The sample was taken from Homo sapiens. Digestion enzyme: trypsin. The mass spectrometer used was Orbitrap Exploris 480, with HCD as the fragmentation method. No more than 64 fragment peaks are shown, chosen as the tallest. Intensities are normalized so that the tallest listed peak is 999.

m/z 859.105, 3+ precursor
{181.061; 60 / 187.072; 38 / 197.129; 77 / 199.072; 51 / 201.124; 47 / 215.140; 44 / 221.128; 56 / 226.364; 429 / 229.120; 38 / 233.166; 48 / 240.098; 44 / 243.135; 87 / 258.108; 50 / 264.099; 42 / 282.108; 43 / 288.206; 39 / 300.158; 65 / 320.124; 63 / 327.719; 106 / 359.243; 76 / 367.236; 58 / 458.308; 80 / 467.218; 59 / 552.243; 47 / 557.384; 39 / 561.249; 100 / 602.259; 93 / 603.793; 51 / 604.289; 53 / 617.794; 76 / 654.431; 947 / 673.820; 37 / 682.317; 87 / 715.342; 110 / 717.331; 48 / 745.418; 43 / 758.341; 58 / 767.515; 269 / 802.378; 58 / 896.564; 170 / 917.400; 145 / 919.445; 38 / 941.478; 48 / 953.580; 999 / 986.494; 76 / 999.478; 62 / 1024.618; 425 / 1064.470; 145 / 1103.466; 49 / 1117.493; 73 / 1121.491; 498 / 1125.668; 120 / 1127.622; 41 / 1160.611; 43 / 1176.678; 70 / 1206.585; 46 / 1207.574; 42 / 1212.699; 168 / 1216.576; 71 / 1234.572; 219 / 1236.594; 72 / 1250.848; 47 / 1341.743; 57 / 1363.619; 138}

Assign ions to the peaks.
288.206 [y2], 359.243 [y3], 458.308 [y4], 557.384 [y5], 654.431 [y6], 327.719 [y6^2], 767.515 [y7], 896.564 [y8], 953.580 [y9], 1024.618 [y10], 1125.668 [y11], 1212.699 [y12], 1341.743 [y13], 602.259 [b5], 715.342 [b6], 802.378 [b7], 917.400 [b8], 1064.470 [b9], 1121.491 [b10], 561.249 [b10^2], 1234.572 [b11], 617.794 [b11^2], 1363.619 [b12], 682.317 [b12^2], 552.243 [b10-H2O^2], 1216.576 [b11-H2O], 221.128 [a2], 1206.585 [a11], 187.072 [internal GE], 197.129 [internal PV], 201.124 [internal LS], 215.140 [internal EL-CO], 240.098 [internal AGE-H2O], 243.135 [internal EL], 258.108 [internal AGE], 300.158 [internal GLE], 320.124 [internal DFG], 367.236 [internal PVVA]

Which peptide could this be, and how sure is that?
TFSHELSDFGLESTAGEIPVVAIR
Est. probability: 99%

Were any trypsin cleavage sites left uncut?
Missed sites: 0.

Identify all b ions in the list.
b5, b6, b7, b8, b9, b10, b11 and b12.

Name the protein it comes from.
Protein disulfide-isomerase A3 (PDIA3, P30101), residues 306 to 329.